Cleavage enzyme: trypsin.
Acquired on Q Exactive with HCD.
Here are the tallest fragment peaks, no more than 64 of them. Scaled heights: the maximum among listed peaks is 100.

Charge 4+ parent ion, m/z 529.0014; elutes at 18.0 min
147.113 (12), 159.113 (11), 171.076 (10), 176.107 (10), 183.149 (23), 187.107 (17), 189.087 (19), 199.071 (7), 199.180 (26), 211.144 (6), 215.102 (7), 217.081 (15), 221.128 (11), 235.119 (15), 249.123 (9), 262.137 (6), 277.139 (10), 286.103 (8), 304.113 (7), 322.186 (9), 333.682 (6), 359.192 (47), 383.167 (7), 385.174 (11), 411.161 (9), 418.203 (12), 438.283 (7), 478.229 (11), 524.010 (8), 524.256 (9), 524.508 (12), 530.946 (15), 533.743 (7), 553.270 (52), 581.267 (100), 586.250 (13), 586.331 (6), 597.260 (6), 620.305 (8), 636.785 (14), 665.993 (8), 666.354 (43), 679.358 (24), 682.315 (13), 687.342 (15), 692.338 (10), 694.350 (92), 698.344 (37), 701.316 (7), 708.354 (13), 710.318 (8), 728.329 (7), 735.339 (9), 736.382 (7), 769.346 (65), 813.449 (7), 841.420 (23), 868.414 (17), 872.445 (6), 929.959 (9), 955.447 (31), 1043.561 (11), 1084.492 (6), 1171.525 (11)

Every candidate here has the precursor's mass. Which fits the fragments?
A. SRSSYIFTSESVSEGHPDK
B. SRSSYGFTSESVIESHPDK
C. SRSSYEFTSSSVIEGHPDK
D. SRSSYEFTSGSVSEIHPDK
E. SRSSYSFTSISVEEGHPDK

Answer: A

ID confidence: high, 99%
Ions assigned:
147.113 y1
262.137 y2
359.192 y3
553.270 y5
277.139 y5++
682.315 y6
769.346 y7
385.174 y7++
868.414 y8
955.447 y9
478.229 y9++
1084.492 y10
1171.525 y11
636.785 y12++
710.318 y13++
418.203 b4
581.267 b5
694.350 b6
841.420 b7
533.743 y10-H2O++
701.316 y13-H2O++
666.354 a6
159.113 internal SV-CO
171.076 internal TS-H2O
187.107 internal SV
189.087 internal TS
199.071 internal SE-H2O
217.081 internal SE
221.128 internal FT-CO
235.119 internal HP
249.123 internal FT
286.103 internal SES-H2O
304.113 internal SES
411.161 internal SEGH